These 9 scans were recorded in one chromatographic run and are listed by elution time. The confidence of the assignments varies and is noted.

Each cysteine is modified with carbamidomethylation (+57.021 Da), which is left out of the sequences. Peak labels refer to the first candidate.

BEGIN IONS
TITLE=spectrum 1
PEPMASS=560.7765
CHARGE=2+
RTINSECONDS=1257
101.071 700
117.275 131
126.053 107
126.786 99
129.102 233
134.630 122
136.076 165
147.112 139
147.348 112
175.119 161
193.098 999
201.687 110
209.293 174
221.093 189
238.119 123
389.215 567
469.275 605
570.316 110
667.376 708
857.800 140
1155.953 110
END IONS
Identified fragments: no ion series assigned
Shortlist: no reliable match

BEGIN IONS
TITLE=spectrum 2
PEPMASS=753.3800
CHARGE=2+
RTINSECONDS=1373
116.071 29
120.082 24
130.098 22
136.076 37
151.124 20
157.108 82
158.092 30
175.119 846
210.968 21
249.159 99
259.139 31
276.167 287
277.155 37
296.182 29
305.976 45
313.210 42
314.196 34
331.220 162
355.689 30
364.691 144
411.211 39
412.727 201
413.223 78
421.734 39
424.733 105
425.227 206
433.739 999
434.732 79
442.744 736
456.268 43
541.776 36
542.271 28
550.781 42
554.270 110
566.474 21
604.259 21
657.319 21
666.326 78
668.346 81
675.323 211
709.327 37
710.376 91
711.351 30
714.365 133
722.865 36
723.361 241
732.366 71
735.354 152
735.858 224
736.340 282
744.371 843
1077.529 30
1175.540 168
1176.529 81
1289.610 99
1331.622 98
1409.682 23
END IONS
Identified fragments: no ion series assigned
Shortlist: unassigned

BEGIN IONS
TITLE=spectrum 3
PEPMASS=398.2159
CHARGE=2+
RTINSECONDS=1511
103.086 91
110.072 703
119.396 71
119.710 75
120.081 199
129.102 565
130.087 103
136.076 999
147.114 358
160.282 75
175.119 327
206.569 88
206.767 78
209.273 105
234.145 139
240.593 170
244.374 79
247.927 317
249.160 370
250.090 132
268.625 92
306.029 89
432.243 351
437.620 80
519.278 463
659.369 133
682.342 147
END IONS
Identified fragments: [(129.102, "y1-H2O+"), (130.087, "y1-NH3+"), (136.076, "Imm-Y"), (147.114, "y1+"), (234.145, "y2+"), (249.160, "a2+"), (432.243, "y4+"), (519.278, "y5+"), (682.342, "y6+")]
Shortlist:
  LYSPTSK | probable
Modified residues: none | Monoisotopic mass: 794.4174 Da | Precursor mass error: -0.2 ppm | Explained intensity: 55% | Taxon: Homo sapiens

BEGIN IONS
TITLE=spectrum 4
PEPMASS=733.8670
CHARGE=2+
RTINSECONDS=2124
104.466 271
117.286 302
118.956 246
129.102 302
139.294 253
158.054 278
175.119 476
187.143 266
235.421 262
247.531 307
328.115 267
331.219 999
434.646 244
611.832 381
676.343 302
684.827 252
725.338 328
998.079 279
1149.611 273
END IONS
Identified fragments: no ion series assigned
Shortlist: unassigned

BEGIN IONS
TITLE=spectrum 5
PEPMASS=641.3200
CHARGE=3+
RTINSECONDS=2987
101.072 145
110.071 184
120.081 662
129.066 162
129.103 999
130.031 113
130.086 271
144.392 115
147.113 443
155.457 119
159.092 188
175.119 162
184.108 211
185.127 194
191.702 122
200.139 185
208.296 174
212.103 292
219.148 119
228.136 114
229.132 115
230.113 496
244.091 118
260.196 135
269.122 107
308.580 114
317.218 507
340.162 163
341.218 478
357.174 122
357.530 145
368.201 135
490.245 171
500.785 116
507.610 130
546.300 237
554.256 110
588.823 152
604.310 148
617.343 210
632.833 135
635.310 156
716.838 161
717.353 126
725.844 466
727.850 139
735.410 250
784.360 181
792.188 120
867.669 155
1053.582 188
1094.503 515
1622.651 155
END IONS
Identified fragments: no ion series assigned
Shortlist: not identified

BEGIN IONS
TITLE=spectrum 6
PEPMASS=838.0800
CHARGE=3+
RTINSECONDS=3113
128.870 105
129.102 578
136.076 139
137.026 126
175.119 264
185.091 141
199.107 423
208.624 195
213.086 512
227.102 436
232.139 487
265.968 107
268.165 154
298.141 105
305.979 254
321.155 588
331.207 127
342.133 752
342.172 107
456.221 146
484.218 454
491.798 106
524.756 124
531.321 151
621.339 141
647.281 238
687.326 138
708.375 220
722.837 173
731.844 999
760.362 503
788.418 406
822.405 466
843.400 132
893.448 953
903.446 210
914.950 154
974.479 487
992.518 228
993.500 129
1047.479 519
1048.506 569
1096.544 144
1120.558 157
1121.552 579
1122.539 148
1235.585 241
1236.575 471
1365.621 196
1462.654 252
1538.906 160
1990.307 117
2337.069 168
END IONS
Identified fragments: no ion series assigned
Shortlist: no reliable match

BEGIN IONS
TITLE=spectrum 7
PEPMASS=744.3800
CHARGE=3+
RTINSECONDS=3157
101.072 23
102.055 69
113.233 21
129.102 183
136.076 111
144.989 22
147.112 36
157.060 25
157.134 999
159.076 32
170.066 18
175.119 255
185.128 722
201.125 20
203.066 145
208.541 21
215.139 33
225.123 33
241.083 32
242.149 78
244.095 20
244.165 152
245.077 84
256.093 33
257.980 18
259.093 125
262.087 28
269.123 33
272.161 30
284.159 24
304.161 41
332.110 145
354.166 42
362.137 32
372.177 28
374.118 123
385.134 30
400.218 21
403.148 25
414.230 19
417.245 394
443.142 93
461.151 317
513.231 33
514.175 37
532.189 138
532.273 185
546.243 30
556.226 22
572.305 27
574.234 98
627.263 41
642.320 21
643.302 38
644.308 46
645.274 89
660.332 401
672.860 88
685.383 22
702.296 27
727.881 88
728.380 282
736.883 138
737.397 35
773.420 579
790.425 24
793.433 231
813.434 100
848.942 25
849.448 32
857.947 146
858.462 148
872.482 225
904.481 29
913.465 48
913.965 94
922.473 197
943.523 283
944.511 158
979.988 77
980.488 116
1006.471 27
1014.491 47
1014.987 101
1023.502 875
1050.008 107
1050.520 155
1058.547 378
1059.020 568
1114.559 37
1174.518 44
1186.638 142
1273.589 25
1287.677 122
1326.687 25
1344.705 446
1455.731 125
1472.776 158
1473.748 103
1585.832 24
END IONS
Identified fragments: no ion series assigned
Shortlist: no peptide assigned

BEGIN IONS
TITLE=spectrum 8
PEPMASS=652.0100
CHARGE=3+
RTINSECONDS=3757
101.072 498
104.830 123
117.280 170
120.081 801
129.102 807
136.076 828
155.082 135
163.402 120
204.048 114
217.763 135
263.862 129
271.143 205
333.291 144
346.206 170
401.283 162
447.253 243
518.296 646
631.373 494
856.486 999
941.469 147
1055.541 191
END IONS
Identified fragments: no ion series assigned
Shortlist: unidentified

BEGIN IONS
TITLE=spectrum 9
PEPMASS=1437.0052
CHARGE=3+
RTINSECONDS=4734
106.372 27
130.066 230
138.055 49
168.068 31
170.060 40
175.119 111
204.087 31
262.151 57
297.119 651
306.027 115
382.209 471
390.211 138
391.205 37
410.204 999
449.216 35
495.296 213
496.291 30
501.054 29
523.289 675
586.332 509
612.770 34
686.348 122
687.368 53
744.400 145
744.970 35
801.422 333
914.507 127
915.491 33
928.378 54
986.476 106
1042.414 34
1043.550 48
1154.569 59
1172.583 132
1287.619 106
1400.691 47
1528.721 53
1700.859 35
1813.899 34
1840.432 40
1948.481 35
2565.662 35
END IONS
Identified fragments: no ion series assigned
Shortlist: not identified

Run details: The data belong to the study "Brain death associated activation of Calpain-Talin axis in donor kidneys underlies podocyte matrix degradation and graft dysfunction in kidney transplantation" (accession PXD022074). Source species: Homo sapiens. Biopsies homogenised in RIPA with inhibitors; pools of five per outcome separated by SDS-PAGE, lanes cut into horizontal slices, in-gel reduction, alkylation and trypsin digestion; nano-UHPLC-MS/MS on Q Exactive HF, label-free. Sample details: run type: fraction series; material: kidney cortex biopsy, pooled; fraction: gel slice 09. Proteolysis was carried out with trypsin. Acquisition was done on Q Exactive HF.